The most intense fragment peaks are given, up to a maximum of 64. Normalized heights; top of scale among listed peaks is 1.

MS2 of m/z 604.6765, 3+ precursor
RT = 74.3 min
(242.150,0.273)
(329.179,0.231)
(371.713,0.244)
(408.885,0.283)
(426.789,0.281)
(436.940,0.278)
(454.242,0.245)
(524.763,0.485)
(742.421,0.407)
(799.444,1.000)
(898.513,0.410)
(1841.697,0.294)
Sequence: LQFAGLANVVGPWLQAK [high, 90%]
Modified residues: none | Chemical formula: C86H134N22O21 | Theoretical neutral mass: 1811.0094 Da | Precursor mass error: -0.9 ppm | Matched intensity: 63% | Bond coverage: 4 of 16 | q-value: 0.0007 | Observed mass: 1811.008 Da | Order not fixed by the main ion series: L1-Q2, F3-V9, P12-K17
Fragment annotation: [(742.421, "y6"), (371.713, "y6^2"), (799.444, "y7"), (898.513, "y8"), (242.150, "b2"), (329.179, "y3-NH3"), (454.242, "int. GPWL")]

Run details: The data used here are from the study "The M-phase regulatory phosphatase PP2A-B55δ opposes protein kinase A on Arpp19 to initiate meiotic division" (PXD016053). organism=Xenopus laevis. Digestion enzyme: trypsin. Instrument of acquisition: Q Exactive Plus.